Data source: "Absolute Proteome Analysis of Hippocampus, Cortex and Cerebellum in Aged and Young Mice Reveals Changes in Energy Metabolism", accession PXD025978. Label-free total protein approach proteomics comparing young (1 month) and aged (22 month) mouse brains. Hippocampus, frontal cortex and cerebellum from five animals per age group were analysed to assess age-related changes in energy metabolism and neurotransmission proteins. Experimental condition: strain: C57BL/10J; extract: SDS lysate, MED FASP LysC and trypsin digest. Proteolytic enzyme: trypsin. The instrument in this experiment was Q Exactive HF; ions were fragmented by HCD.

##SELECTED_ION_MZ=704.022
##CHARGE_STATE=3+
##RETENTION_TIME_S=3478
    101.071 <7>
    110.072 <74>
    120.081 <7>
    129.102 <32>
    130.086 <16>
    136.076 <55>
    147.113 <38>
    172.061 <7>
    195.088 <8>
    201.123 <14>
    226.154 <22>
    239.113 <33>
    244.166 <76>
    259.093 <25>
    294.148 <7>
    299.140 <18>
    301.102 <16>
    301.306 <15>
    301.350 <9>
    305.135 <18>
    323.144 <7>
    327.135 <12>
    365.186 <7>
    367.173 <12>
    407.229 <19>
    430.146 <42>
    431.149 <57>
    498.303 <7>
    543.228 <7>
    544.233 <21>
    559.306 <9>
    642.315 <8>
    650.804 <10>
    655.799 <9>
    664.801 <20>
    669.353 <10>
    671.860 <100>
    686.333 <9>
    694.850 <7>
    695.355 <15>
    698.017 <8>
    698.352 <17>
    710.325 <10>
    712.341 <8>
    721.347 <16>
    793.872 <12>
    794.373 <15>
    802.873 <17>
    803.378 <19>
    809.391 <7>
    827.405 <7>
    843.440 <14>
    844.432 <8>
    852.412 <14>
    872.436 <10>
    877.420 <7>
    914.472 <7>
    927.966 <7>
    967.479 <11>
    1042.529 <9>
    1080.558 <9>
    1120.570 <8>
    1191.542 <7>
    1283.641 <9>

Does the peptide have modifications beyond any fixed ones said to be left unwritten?
No modification to report.

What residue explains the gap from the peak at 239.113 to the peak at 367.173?
Subtraction gives 128.060, which matches the residue mass of glutamine (Q) (128.059).

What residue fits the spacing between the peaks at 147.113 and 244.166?
The peaks are 97.053 apart, matching proline (P) with residue mass 97.053.

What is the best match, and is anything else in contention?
{"HTQPYTVYSNHLYVYPK": "90%"}

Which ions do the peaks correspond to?
imm Q	101.071
imm H	110.072
y1-18	129.102
y1-17	130.086
imm Y	136.076
y1	147.113
internal TV	201.123
y2-18	226.154
b2	239.113
y2	244.166
b3	367.173
y3	407.229
b11-18^2	655.799
b11^2	664.801
y5	669.353
p-18^3	698.017
p-18^3 13C	698.352
b6-18	710.325
b12-18^2	712.341
b12^2	721.347
b13-18^2	793.872
b13-17^2	794.373
b13^2	802.873
b13^2 13C	803.378
b7-18	809.391
b7	827.405
b14^2	852.412
y14^2	872.436
y15-17^2	927.966
y9	1120.570
b10	1191.542
y10	1283.641

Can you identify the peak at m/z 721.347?
m/z 721.347: b12^2, the first 12 residues (HTQPYTVYSNHL), charge 2+.

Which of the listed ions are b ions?
b2, b3, b7, b10, b11, b12, b13 and b14.

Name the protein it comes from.
Dedicator of cytokinesis protein 9 (Dock9, Q8BIK4), residues 641 to 657.

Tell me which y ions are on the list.
y1, y2, y3, y5, y9, y10 and y14.